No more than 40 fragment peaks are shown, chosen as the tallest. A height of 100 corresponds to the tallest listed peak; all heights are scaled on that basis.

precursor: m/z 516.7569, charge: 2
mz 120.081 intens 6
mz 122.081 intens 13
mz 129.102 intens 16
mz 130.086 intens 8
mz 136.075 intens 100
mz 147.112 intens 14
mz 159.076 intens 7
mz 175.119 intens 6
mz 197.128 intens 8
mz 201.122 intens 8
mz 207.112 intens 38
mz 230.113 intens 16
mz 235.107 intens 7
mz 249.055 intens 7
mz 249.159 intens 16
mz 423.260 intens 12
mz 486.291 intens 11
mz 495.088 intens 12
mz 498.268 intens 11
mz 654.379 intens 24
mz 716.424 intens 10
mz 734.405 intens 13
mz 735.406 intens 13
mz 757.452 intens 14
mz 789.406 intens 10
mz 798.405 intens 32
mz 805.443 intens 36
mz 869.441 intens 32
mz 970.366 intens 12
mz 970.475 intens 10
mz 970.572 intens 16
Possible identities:
- YADM(ox)IYLK, almost certain, 98%
Monoisotopic mass: 1031.4998 Da
Precursor mass error: -0.5 ppm
Intensity explained: 57%
Protein's organism: Spironucleus salmonicida
Precursor neutral mass: 1031.499 Da
Order not fixed by the main ion series: D3-I5, Y6-L7
Identified fragments:
y1-18: 129.102
y1-17: 130.086
Y immonium: 136.075
y1: 147.112
a2: 207.112
b2: 235.107
y3: 423.260
y6-64: 734.405
y6: 798.405
y7-64: 805.443
y7: 869.441

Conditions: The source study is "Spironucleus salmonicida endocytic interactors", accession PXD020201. Material from Spironucleus salmonicida was analysed. The sample was digested using trypsin. MS instrument: Orbitrap Fusion Lumos.